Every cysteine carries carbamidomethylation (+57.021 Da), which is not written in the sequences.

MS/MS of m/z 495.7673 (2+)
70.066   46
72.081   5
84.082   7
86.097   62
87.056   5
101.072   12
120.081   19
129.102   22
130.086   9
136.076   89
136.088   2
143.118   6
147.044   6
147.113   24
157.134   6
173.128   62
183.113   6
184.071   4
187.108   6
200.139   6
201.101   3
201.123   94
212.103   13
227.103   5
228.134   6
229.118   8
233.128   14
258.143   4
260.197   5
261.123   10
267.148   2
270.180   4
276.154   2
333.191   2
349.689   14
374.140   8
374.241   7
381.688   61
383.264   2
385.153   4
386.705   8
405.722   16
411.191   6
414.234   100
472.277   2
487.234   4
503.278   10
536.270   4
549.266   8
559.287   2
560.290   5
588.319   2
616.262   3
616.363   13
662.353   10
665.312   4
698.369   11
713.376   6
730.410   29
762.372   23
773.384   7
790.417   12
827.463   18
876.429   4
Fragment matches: 147.113 = y1; 260.197 = y2; 374.241 = y3; 503.278 = y4; 616.363 = y5; 730.410 = y6; 827.463 = y7; 414.234 = y7^2+; 261.123 = b2; 129.102 = y1-H2O; 130.086 = y1-NH3; 713.376 = y6-NH3; 405.722 = y7-NH3^2+; 233.128 = a2; 200.139 = NL-CO internal; 212.103 = PN internal; 228.134 = NL internal; 70.066 = immonium P; 84.082 = immonium K-NH3; 86.097 = immonium L/I; 87.056 = immonium N; 136.076 = immonium Y
Match: YPNLENLK
Match probability: 0.99
Modified residues: none
Chemical formula: C45H71N11O14
Monoisotopic mass: 989.5182 Da
Precursor error: +1.9 ppm
Bonds covered: 7 of 7
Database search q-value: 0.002
Source protein: glutathione transferase (PSYICH_LOCUS2917, A0A9P0CLF4)
Organism: Psylliodes chrysocephalus
Neutral mass: 989.520 Da

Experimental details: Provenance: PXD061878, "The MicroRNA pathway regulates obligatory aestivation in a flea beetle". The sample was sourced from Psylliodes chrysocephalus. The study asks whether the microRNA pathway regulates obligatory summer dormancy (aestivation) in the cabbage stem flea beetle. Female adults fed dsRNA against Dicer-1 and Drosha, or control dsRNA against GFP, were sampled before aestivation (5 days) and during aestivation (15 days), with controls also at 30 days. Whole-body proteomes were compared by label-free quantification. Conditions of this sample: material: whole body, adult females (pool of 4). Protease used: trypsin. Instrument: Q Exactive, HCD.